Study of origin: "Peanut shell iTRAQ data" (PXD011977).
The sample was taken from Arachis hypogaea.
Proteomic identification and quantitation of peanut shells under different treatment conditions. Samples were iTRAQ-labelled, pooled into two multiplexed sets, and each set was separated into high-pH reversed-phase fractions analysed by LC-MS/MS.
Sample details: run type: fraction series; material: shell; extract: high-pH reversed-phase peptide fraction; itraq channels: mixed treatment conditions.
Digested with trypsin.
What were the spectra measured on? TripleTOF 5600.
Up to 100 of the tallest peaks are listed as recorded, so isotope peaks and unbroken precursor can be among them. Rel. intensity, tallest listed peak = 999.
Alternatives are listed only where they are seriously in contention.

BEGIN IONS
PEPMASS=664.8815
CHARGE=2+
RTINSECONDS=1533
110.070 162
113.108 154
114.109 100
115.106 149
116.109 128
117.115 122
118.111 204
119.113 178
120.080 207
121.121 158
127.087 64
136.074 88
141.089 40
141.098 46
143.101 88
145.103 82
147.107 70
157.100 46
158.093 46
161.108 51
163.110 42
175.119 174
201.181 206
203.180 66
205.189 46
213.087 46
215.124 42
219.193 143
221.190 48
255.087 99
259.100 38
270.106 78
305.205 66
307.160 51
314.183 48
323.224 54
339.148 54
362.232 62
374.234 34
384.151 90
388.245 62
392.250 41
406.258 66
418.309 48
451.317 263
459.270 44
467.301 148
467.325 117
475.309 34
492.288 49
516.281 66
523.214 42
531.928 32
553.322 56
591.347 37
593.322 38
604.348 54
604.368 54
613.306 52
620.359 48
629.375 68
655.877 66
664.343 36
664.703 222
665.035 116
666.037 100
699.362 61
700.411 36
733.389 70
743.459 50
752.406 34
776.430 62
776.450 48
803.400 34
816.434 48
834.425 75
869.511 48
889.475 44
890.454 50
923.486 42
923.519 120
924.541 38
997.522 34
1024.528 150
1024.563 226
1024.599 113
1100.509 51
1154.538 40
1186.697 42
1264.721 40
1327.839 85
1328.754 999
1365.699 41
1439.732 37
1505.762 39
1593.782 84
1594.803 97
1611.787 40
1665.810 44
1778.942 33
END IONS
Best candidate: (+304.21)-TFFLGGAGVR
Certainty: 90%
Mods: an iTRAQ 8-plex tag on the N-terminus; Theoretical neutral mass: 1327.7555 Da; Intensity explained: 23%; Backbone bonds with an ion: 6 of 9; Neutral mass: 1327.748 Da
Assigned peaks: reporter ion = 113.108 | reporter ion = 114.109 | reporter ion = 115.106 | reporter ion = 116.109 | reporter ion = 117.115 | reporter ion = 118.111 | reporter ion = 119.113 | reporter ion = 121.121 | y1-NH3 = 158.093 | y1 = 175.119 | y3-NH3 = 314.183 | b1 = 406.258 | y5 = 459.270 | y6 = 516.281 | b2 = 553.322 | y7 = 629.375 | p-H2O++ = 655.877 | b3 = 700.411 | y8 = 776.450 | y9 = 923.519